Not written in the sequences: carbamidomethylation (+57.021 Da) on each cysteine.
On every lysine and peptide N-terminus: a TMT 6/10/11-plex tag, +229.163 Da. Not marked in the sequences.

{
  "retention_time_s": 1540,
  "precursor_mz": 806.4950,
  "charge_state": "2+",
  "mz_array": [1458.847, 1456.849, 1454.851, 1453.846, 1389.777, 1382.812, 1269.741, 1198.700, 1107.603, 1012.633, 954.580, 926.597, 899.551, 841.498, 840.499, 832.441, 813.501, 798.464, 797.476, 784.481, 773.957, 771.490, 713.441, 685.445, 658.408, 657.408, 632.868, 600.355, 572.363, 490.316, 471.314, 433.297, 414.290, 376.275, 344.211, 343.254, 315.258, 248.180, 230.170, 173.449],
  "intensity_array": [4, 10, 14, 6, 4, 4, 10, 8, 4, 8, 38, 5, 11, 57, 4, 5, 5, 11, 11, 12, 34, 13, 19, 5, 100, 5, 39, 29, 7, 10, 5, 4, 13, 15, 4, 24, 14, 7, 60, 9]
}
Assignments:
y1 +K: 376.28
y2 +N: 490.32
y4 +PA: 658.41
y5 +I: 771.49
y6 +Q: 899.55
y7 +I: 1012.63
y9 +GE: 1198.70
y10 +A: 1269.74
b1 +I: 343.25
b2 +A: 414.29
b3 +G: 471.31
b4 +E: 600.36
b5 +I: 713.44
b6 +Q: 841.50
b7 +I: 954.58
a1: 315.26
a4: 572.36
a5: 685.45
a6: 813.50
tag ion: 230.17
Leading candidate: IAGEIQIPANK
ID confidence: 99%
Other contenders: -
Mods: only the fixed ones
Calculated monoisotopic mass: 1610.9761 Da
Error: -0.4 ppm
Intensity explained: 70%
Precursor neutral mass: 1610.975 Da
Order not fixed by the main ion series: P8-A9

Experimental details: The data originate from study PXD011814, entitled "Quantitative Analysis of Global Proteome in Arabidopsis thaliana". Species sampled: Arabidopsis thaliana. The sample: material: seedling. The proteins underwent trypsin digestion. Fragment spectra were generated by HCD and measured on Q Exactive.